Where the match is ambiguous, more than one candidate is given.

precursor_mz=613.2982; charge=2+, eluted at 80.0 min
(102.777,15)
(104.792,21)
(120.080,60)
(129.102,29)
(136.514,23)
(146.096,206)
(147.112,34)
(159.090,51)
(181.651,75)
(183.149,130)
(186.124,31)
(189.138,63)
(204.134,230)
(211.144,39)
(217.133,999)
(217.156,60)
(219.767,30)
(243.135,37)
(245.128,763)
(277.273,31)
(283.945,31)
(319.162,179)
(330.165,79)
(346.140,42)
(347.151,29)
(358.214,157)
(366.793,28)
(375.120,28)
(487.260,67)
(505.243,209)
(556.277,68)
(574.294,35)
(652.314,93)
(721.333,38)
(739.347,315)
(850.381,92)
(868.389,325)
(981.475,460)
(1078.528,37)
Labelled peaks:
147.112,y1 +K
204.134,y2 +G
319.162,y3 +D
505.243,y4 +W
652.314,y5 +F
739.347,y6 +S
868.389,y7 +E
981.475,y8 +L
245.128,b2 +(+26)-FA
358.214,b3 +L
487.260,b4 +E
574.294,b5 +S
129.102,y1-H2O
186.124,y2-H2O
721.333,y6-H2O
850.381,y7-H2O
556.277,b5-H2O
146.096,a1
217.133,a2
243.135,internal LE
330.165,internal LES
120.080,imm. F
159.090,imm. W
Candidate: (+26)-FALESFWDGK (confidence 55%)
Measured neutral mass: 1224.582 Da

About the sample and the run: The analysed material came from Arabidopsis thaliana. Experimental condition: material: seedlings; time: 1 week old; genotype: wild type; treatment: GFP-Trap pull-down; extract: GFP-Trap immunoprecipitate, on-bead digest. The digest was prepared with trypsin. The fragmentation method was HCD, and the measurements were made on Orbitrap Eclipse.